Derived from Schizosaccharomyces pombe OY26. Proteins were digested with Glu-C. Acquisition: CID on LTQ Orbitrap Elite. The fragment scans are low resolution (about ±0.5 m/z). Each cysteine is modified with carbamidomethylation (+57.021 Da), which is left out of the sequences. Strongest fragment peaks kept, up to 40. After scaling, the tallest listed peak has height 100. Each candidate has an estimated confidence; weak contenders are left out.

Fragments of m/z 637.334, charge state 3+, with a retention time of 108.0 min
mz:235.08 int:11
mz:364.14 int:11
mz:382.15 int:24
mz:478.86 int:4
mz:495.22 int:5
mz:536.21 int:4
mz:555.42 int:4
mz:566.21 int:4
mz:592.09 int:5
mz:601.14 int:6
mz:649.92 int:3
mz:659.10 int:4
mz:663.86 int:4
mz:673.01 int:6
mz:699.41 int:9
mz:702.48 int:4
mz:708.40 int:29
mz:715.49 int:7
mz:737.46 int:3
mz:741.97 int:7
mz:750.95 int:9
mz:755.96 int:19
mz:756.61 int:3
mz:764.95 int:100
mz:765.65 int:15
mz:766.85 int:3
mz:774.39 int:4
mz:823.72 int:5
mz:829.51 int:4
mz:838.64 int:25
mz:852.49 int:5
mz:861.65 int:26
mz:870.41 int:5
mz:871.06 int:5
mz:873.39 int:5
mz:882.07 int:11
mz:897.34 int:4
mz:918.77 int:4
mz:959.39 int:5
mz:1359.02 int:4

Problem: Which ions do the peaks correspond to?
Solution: 235.08 -> y2 +SE, 382.15 -> y3 +F, 495.22 -> y4 +I, 566.21 -> y5 +A, 870.41 -> y17++, 774.39 -> b9, 673.01 -> b14++, 708.40 -> b15++ +A, 764.95 -> b16++ +I, 838.64 -> b17++ +F, 882.07 -> b18++ +S, 364.14 -> y3-H2O, 861.65 -> y17-H2O++, 478.86 -> b11-H2O++, 663.86 -> b14-H2O++, 699.41 -> b15-H2O++, 829.51 -> b17-H2O++, 755.96 -> y14++ or b16-H2O++

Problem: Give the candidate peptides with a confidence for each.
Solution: VAGDGTTTATVLTRAIFSE (secure)

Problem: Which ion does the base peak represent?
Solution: Peak at m/z 764.95, assigned b16++: the first 16 residues (VAGDGTTTATVLTRAI), charge 2+.